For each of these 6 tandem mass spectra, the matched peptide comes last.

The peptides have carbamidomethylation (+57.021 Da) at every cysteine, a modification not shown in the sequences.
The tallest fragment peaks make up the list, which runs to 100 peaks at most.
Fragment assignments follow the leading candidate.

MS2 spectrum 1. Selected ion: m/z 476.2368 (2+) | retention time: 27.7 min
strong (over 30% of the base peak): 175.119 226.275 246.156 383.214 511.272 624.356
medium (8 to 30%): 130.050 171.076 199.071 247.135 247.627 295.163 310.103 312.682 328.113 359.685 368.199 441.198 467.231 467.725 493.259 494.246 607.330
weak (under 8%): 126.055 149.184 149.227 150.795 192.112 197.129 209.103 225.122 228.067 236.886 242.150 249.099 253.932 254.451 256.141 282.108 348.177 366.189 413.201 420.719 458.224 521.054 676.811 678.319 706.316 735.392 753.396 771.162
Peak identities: 175.119 = y1 +R, 246.156 = y2 +A, 383.214 = y3 +H, 511.272 = y4 +Q, 256.141 = y4²⁺, 624.356 = y5 +L, 312.682 = y5²⁺, 753.396 = y6 +E, 420.719 = y7²⁺ +S, 199.071 = b2 +[-17.0265]-QS, 328.113 = b3 +E, 441.198 = b4 +L, 706.316 = b6 +QH, 366.189 = y3-NH3, 493.259 = y4-H2O, 494.246 = y4-NH3, 247.627 = y4-NH3²⁺, 607.330 = y5-NH3, 735.392 = y6-H2O, 368.199 = y6-H2O²⁺, 310.103 = b3-H2O, 171.076 = a2, 413.201 = a4, 678.319 = a6, 467.231 = parent-H2O²⁺, 467.725 = parent-NH3²⁺, 209.103 = internal HA, 242.150 = internal LQ, 458.224 = internal SELQ
Candidate: [-17.0265]-QSELQHAR
Posterior probability: 99%
Theoretical neutral mass: 950.4570 Da
Precursor mass error: +2.2 ppm
Precursor neutral mass: 950.459 Da
Order taken from the database: none

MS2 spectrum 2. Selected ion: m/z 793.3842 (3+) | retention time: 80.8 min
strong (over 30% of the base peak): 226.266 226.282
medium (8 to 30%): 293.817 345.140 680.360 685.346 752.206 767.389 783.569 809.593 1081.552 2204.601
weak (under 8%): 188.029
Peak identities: 680.360 = y5, 767.389 = y6 +S, 1081.552 = y9 +SNL, 345.140 = b3 +SEQ, 685.346 = b6 +INL
Candidate: SEQINLPEEQESNLSLQEYK
Posterior probability: 90%
Theoretical neutral mass: 2377.1285 Da
Precursor mass error: +0.9 ppm
Precursor neutral mass: 2377.131 Da
Order taken from the database: S1-Q3, I4-L6, P7-E11, S12-L14, L16-K20

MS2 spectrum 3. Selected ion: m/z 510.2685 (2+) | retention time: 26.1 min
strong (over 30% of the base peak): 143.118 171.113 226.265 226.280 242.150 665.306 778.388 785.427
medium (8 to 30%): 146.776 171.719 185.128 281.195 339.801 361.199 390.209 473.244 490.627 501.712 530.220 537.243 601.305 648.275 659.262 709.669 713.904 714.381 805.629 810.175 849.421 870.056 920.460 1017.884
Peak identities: 390.209 = y4, 537.243 = y5 +M[+15.9949], 665.306 = y6 +Q, 778.388 = y7 +I, 849.421 = y8 +A, 920.460 = y9 +A, 171.113 = b2 +VA, 242.150 = b3 +A, 473.244 = y5-CH4SO, 601.305 = y6-CH4SO, 648.275 = y6-NH3, 785.427 = y8-CH4SO, 143.118 = a2, 185.128 = internal AI
Candidate: VAAIQM[+15.9949]TGGR
Posterior probability: 99%
Theoretical neutral mass: 1018.5230 Da
Precursor mass error: -0.5 ppm
Precursor neutral mass: 1018.522 Da
Order taken from the database: T7-R10

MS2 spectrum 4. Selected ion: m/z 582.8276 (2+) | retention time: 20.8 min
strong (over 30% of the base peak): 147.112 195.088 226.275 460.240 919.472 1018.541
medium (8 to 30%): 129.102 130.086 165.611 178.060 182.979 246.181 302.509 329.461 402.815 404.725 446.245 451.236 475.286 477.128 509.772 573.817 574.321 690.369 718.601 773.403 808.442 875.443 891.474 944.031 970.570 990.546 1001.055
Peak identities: 147.112 = y1 +K, 246.181 = y2 +V, 475.286 = y4 +TQ, 970.570 = y8, 195.088 = b2 +GH, 690.369 = b6, 919.472 = b8 +TQ, 460.240 = b8²⁺, 1018.541 = b9 +V, 509.772 = b9²⁺, 129.102 = y1-H2O, 130.086 = y1-NH3, 773.403 = b7-H2O, 451.236 = b8-H2O²⁺, 891.474 = a8, 990.546 = a9, 573.817 = parent-H2O²⁺, 574.321 = parent-H2O²⁺ M+1
Candidate: GHERPLTQVK
Posterior probability: 90%
Theoretical neutral mass: 1163.6411 Da
Precursor mass error: -0.4 ppm
Precursor neutral mass: 1163.641 Da
Order taken from the database: G1-H2, E3-L6, T7-Q8

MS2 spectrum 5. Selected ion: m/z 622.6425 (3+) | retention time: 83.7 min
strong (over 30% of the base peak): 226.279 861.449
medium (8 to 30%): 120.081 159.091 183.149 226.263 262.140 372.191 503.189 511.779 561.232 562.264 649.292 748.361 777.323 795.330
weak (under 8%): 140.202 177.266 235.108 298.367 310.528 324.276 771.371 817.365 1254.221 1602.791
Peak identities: 262.140 = y2 +DK, 562.264 = y5 +GGW, 649.292 = y6 +S, 748.361 = y7 +V, 861.449 = y8 +I, 235.108 = b2 +FS, 795.330 = b7, 777.323 = b7-H2O, 561.232 = internal PM[+15.9949]TTN, 120.081 = imm(F), 159.091 = imm(W)
Candidate: FSPM[+15.9949]TTNPIIVSGGWDK
Posterior probability: 90%
Theoretical neutral mass: 1864.9029 Da
Precursor mass error: +1.5 ppm
Precursor neutral mass: 1864.906 Da
Order taken from the database: F1-S2, P3-N7, P8-I9, G13-W15, D16-K17

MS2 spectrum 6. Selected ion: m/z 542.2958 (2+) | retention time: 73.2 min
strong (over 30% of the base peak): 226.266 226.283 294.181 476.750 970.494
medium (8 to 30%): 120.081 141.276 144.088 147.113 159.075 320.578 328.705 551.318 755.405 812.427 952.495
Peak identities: 147.113 = y1 +K, 294.181 = y2 +F, 551.318 = y5 +GTV, 755.405 = y7 +GF, 812.427 = y8 +G, 970.494 = y10 +GT, 952.495 = y10-H2O, 476.750 = y10-H2O²⁺, 159.075 = internal GT, 120.081 = imm(F)
Candidate: LGTGGFGTVFK
Posterior probability: 99%
Theoretical neutral mass: 1082.5760 Da
Precursor mass error: +0.9 ppm
Precursor neutral mass: 1082.577 Da
Order taken from the database: G2-T3, G5-F6, G7-V9

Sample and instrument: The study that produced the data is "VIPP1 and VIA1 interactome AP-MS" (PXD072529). The study's record names Synechocystis sp. PCC 6803 and Chlamydomonas reinhardtii. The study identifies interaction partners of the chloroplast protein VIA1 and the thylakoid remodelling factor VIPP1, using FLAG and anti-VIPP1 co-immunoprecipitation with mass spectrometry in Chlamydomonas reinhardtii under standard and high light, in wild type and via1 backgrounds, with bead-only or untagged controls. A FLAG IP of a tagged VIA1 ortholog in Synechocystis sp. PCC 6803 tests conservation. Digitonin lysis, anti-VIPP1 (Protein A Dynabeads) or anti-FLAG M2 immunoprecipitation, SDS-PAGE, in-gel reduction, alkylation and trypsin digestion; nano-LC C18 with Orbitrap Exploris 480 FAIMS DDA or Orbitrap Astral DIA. The sample: extract: co-immunoprecipitation eluate, in-gel trypsin digest. Proteolysis: trypsin. Frag. method: HCD.